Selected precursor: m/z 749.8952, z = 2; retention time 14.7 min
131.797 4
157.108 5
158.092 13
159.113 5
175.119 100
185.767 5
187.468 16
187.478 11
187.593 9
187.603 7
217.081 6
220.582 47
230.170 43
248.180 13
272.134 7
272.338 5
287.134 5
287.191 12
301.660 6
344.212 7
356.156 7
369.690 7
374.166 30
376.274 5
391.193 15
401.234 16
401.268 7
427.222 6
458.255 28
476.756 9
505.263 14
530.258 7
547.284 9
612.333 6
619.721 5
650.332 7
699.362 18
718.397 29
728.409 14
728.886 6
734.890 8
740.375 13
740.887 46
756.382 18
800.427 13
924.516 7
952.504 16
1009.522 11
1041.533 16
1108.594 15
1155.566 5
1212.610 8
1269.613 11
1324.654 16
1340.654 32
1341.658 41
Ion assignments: 175.12 (y(1) +R) | 391.19 (y(3) +SE) | 547.28 (y(5) +GV) | 800.43 (y(8) +GPV) | 1041.53 (y(11) +PGS) | 1155.57 (y(13) +GG) | 287.19 (b(1) +[TMT6plex]-G) | 344.21 (b(2) +G) | 401.23 (b(3) +G) | 458.26 (b(4) +G) | 612.33 (b(6) +PG) | 699.36 (b(7) +S) | 756.38 (b(8) +G) | 952.50 (b(10) +PV) | 1009.52 (b(11) +G) | 1108.59 (b(12) +V) | 157.11 (y(1)-H2O) | 158.09 (y(1)-NH3) | 287.13 (y(2)-NH3) | 374.17 (y(3)-NH3) | 530.26 (y(5)-NH3) | 740.89 (parent-H2O++) | 217.08 (int. SE) | 230.17 (tag ion)
Possible sequences: {"[TMT6plex]-GGGGPGSGPVGVSER": "almost certain"}
Calculated monoisotopic mass: 1497.7739 Da; Matched intensity: 54%; Bonds covered: 11 of 14; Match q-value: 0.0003; Order not fixed by the main ion series: P5-G6, P9-V10, S13-E14

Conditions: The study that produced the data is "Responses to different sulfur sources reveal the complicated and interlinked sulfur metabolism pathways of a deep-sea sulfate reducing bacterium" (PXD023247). Taxon: Oceanidesulfovibrio marinus. Sample details: run type: fraction series; strain: CS1; material: cells. Peptides were generated by digestion with trypsin. The fragmentation method was HCD, and the measurements were made on Q Exactive Plus.